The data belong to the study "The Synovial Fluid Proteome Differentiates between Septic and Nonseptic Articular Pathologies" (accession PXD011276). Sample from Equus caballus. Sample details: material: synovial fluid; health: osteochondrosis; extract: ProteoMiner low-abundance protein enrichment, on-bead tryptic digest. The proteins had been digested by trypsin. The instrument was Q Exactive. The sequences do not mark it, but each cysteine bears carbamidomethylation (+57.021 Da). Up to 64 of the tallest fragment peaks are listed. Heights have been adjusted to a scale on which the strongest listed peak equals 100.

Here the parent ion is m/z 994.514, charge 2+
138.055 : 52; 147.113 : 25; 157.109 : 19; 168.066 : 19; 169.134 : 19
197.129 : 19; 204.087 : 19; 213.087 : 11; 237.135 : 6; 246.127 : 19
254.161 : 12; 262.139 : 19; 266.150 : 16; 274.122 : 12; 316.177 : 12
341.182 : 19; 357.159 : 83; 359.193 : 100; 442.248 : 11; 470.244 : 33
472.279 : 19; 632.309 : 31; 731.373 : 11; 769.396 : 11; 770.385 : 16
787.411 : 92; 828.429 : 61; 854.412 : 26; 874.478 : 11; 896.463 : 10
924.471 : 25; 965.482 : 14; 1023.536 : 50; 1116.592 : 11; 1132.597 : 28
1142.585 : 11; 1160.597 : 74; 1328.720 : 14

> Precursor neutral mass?
Evaluating 2 × (m/z − 1.00728) gives 1987.013 Da.

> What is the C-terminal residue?
It is lysine (K).

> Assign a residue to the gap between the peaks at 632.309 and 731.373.
Here the gap is 99.064, a match for valine (V) with its residue mass of 99.068.

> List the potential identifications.
- RPIAFSDHVHPVCLPDK	near certain, 99%

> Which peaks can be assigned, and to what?
359.193 = y3; 787.411 = b7; 357.159 = internal-PVC; 1160.597 = b10; 828.429 = y7; 1023.536 = b9; 470.244 = internal-PVCL; 632.309 = y5; 1132.597 = a10; 147.113 = y1; 924.471 = b8; 472.279 = y4; 262.139 = y2; 197.129 = internal-PV; 169.134 = internal-PV-CO; 246.127 = internal-CL-CO; 341.182 = y3-H2O; 770.385 = b7-NH3; 965.482 = y8; 254.161 = b2; 274.122 = internal-CL; 769.396 = b7-H2O; 1142.585 = b10-H2O; 731.373 = y6; 213.087 = internal-PD; 237.135 = b2-NH3